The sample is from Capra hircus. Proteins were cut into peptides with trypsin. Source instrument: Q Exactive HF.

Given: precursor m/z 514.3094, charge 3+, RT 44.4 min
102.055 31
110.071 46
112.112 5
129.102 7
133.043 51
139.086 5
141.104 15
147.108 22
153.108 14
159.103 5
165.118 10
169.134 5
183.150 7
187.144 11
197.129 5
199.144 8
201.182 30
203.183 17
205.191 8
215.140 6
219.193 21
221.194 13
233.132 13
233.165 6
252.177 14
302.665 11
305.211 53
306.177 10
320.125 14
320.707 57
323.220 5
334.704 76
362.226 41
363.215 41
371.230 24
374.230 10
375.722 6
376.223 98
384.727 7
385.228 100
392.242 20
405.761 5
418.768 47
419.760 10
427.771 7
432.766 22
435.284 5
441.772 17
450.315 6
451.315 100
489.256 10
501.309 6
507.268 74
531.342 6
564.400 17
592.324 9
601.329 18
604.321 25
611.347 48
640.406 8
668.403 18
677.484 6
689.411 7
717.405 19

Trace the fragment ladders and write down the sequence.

The neutral mass is 1539.906 Da for the 3+ precursor at m/z 514.3094.

y ladder, starting at 19.018 for water plus a proton, read from the C-terminus:
y1 451.315: +432.297 = K(+304.21)
y2 564.400: +113.085 = L/I
y3 677.484: +113.084 = L/I
From the final y ion to the whole peptide (MH+): 863.43 = an unassigned stretch

The b ions, taken from the N-terminus, build up from a proton (1.007):
b1 392.242: +391.235 = S with the terminal +304.21
b2 507.268: +115.026 = D
b3 604.321: +97.053 = P
b4 717.405: +113.084 = L/I

Given the precursor mass, the b ion at 717.405 and the y ion at 677.484 break bonds that are 147.03 apart: M(+15.99)

The match is the peptide [+304.2054]-SDPIM[+15.9949]LLK[+304.2054]. Its calculated mass is 1539.916 Da. The ladders do not distinguish L from I.

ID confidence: 0.99
Identified fragments: 451.315 -> y1; 564.400 -> y2; 677.484 -> y3; 392.242 -> b1; 507.268 -> b2; 604.321 -> b3; 717.405 -> b4; 489.256 -> b2-H2O; 689.411 -> a4; 305.211 -> cleaved tag